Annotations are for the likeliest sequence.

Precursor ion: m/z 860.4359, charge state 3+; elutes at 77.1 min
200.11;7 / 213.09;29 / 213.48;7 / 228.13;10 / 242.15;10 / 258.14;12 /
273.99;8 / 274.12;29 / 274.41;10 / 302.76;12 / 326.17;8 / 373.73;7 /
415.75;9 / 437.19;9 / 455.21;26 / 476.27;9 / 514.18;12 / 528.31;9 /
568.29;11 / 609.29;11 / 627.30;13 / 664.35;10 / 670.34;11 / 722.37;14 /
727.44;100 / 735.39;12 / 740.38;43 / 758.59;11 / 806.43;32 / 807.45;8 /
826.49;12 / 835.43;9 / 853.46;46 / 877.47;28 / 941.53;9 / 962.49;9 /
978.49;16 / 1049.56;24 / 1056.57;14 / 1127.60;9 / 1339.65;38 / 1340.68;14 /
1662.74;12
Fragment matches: 727.44 [y6] | 826.49 [y7 +V] | 941.53 [y8 +D] | 1056.57 [y9 +D] | 1127.60 [y10 +A] | 1339.65 [y12 +PD] | 670.34 [y12(2+)] | 326.17 [b3 +IPD] | 568.29 [b5 +LE] | 740.38 [b7 +TA] | 853.46 [b8 +L] | 258.14 [y2-17] | 722.37 [b7-18] | 213.09 [internal PD] | 228.13 [internal LN] | 242.15 [internal LQ] | 455.21 [internal PDLE] | 627.30 [internal PDLETA]
Top hit: IPDLETALLNC(cam)PDADDVPELLQK
Est. probability: 90%
Next best: none close
Mods: carbamidomethylation on C11
Molecular formula: C112H183N27O40S
Monoisotopic mass: 2578.2836 Da
Error: +0.9 ppm
Intensity explained: 56%
Cleavages seen: 10 of 22
From protein: 3-hydroxyisobutyryl-CoA hydrolase, mitochondrial (Hibch, Q86BP1)
Position in protein: 227-249
Stretches of unproven order: I1-D3, L4-E5, T6-A7, L9-C11, P12-D13, P18-K23

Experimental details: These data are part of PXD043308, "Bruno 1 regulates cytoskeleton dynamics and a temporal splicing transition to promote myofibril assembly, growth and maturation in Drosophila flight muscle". Origin (species): Drosophila melanogaster. Digestion was done with trypsin. Recorded with HCD fragmentation (instrument: Q Exactive HF).